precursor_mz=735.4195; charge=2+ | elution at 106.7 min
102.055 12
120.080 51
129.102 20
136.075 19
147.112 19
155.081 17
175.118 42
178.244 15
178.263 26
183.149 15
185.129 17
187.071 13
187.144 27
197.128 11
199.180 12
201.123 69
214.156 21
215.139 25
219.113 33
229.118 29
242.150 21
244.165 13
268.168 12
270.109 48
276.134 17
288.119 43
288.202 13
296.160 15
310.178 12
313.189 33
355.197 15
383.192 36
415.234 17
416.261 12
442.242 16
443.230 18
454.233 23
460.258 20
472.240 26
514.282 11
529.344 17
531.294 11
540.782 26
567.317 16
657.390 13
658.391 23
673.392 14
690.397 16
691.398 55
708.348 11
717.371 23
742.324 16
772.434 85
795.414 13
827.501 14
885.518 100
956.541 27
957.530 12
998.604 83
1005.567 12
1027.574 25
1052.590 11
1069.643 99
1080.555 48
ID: DATIALLNELQIR (confidence 0.99)
Mods: none; Matched intensity: 50%; Measured neutral mass: 1468.824 Da
Assigned peaks:
  102.055 imm E
  175.118 y1
  185.129 int IA
  187.071 b2
  187.144 int TI-CO
  197.128 int TI-H2O
  214.156 int LQ-CO
  215.139 int TI
  242.150 int LQ
  270.109 b3-H2O
  288.119 b3
  288.202 y2
  383.192 b4-H2O
  416.261 y3
  454.233 b5-H2O
  472.240 b5
  529.344 y4
  567.317 b6-H2O
  658.391 y5
  772.434 y6
  795.414 b8-NH3
  885.518 y7
  998.604 y8
  1052.590 y9-NH3
  1069.643 y9

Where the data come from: Sample conditions: organism: Saccharomyces cerevisiae. Digestion protease: trypsin. Ion dissociation was performed by HCD.